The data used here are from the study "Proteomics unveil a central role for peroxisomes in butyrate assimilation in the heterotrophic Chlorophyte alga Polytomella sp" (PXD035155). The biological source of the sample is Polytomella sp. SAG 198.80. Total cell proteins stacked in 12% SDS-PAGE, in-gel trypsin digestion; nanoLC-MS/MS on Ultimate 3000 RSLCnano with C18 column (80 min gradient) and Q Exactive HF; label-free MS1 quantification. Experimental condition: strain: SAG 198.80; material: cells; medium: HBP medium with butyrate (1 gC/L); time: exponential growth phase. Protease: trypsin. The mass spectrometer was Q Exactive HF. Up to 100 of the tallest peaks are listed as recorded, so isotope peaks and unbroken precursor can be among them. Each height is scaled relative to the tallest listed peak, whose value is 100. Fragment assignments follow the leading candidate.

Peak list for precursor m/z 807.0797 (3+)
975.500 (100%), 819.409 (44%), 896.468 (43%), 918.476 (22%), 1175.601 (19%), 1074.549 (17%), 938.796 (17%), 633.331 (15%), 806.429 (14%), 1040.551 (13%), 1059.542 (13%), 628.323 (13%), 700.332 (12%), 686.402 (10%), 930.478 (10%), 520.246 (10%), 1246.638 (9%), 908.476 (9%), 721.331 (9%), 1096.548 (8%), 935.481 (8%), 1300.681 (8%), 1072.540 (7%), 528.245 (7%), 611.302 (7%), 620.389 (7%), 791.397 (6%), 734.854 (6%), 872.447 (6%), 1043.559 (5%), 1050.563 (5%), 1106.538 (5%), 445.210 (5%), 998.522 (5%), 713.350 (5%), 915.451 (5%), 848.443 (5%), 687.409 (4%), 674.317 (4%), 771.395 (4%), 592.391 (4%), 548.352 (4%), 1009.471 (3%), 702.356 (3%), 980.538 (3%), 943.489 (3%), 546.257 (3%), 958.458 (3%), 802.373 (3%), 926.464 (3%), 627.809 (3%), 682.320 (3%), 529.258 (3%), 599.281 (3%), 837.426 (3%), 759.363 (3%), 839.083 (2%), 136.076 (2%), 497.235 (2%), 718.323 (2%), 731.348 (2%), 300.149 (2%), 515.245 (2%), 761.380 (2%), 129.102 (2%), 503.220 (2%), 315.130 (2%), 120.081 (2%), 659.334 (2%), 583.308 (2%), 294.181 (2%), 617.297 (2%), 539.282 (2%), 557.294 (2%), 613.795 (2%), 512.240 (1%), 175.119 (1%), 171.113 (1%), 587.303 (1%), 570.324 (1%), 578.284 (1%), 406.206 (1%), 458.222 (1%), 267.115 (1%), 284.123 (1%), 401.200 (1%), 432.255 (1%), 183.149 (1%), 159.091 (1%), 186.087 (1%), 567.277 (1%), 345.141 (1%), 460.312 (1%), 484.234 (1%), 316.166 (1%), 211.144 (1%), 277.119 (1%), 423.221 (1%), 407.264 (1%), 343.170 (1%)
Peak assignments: y1 at 175.119, y4 at 406.206, y5 at 520.246, y6 at 633.331, y7 at 819.409, y8 at 918.476, y9 at 975.500, y10 at 1074.549, y11 at 1175.601, y12 at 1246.638, y17++ at 896.468, b2 at 171.113, b4 at 401.200, b5 at 515.245, b6 at 628.323, b8 at 872.447, b9 at 943.489, b10 at 1072.540, y5-NH3 at 503.220, y7-NH3 at 802.373, y9-NH3 at 958.458, b5-H2O at 497.235, b6-NH3 at 611.302, b9-NH3 at 926.464, IP-CO internal at 183.149, IP internal at 211.144, PFA internal at 316.166, TEN internal at 345.141, PFAE internal at 445.210, TENI internal at 458.222, PFAET internal at 546.257, immonium F at 120.081, immonium W at 159.091
Candidate: VATENIPFAETATVGVWINSGSR
Reliability: 0.99
Competing matches: n/a
Mods: none; Molecular formula: C107H167N29O35; Cleavages seen: 17 of 22; Source protein: mitochondrial processing peptidase (PPAR00522_LOCUS13793, A0A7S0V6E6); Location: 69-91; Observed mass: 2418.217 Da; Order not shown by the fragments: V1-A2, T3-E4, P7-F8, S20-S22